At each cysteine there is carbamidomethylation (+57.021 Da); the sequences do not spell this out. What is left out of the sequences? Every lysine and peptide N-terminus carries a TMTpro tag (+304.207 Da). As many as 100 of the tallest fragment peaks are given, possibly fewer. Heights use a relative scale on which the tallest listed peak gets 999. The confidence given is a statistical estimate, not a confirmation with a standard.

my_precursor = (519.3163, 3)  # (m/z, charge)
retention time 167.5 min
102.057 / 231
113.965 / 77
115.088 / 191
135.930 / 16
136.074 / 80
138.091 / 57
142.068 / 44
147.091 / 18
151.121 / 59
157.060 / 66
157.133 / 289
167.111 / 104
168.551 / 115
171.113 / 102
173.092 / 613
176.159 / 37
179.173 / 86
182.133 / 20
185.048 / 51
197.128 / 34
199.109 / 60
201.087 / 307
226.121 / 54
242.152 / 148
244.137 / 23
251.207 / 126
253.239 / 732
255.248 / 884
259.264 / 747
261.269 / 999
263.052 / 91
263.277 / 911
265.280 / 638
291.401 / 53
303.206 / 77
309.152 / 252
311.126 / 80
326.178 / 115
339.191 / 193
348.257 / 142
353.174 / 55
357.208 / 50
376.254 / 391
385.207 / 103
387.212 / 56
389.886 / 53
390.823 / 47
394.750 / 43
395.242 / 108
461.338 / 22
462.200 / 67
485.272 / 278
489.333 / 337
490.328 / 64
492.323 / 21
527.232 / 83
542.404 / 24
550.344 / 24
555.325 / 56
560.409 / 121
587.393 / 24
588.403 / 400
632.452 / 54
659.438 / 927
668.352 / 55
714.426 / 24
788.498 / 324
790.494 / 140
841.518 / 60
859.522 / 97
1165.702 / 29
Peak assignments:
m/z 357.208: y3 +PQL
m/z 376.254: b1 +A
m/z 489.333: b2 +L
m/z 588.403: b3 +V
m/z 659.438: b4 +A
m/z 788.498: b5 +E
m/z 859.522: b6 +A
m/z 841.518: b6-H2O
m/z 348.257: a1
m/z 461.338: a2
m/z 560.409: a3
m/z 385.207: internal-AEAL
Top hit: ALVAEALQVPQL (high, 98%)
PTMs: only the fixed ones | Calculated monoisotopic mass: 1554.9306 Da | Precursor error: -2.3 ppm | Intensity explained: 23% | Bond coverage: 7 of 11 | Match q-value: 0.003 | Precursor neutral mass: 1554.927 Da | Termini: one end was not made by the enzyme | Order not shown by the fragments: L7-V9, P10-L12

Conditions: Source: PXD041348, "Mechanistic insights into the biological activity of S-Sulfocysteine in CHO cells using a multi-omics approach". This sample is of Cricetulus griseus origin. The sample: run type: fraction series; strain: CHO-K1 GS; material: cells; extract: tryptic peptides, high pH reversed-phase fraction; fraction: fraction 3. Cleavage enzyme: trypsin. Measured on timsTOF Pro.